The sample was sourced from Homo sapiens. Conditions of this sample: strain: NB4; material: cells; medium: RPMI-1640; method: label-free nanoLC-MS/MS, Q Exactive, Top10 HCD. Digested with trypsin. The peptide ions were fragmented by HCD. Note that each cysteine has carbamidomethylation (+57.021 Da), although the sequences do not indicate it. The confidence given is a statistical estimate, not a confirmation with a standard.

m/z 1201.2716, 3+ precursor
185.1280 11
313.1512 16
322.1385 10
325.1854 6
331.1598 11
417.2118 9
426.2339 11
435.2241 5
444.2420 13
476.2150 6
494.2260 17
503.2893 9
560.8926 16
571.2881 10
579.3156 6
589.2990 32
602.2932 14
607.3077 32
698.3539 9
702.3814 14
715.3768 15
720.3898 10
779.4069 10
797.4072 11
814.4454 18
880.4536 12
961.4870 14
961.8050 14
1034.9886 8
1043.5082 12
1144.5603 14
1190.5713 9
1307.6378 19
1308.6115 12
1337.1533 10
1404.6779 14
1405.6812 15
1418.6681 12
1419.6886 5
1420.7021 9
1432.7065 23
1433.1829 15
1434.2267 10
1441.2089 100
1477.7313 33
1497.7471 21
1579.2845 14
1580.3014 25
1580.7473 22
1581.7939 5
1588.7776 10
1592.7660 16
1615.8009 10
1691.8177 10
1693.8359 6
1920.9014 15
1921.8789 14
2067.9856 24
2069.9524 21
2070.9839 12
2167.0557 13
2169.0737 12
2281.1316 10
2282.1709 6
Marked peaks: 503.2893 is y4; 779.4069 is y6; 880.4536 is y7; 1043.5082 is y8; 1144.5603 is y9; 1307.6378 is y10; 1420.7021 is y11; 1477.7313 is y12; 1592.7660 is y13; 1691.8177 is y14; 1920.9014 is y16; 2067.9856 is y17; 2167.0557 is y18; 1441.2089 is y24++; 1497.7471 is y25++; 1579.2845 is y26++; 185.1280 is b2; 444.2420 is b5; 607.3077 is b6; 720.3898 is b7; 1432.7065 is y24-NH3++; 426.2339 is b5-H2O; 589.2990 is b6-H2O; 702.3814 is b7-H2O; 579.3156 is a6; 322.1385 is internal SAY; 325.1854 is internal PLN; 331.1598 is internal ATSA; 435.2241 is internal SAYI; 476.2150 is internal VFND; 602.2932 is internal PLNNY; 715.3768 is internal PLNNYL
Likeliest peptide: IATSAYIPLNNYLVFNDVDGLYTYTFEAERK at M+1 (high, 90%)
Formula: C167H246N38O51; Explained intensity: 58%; Bonds covered: 17 of 30; Species: Homo sapiens; Measured neutral mass: 3600.793 Da (M+1 peak); Order not fixed by the main ion series: I1-A2, T3-A5, P8-L13, N16-D17, F26-E27, A28-K31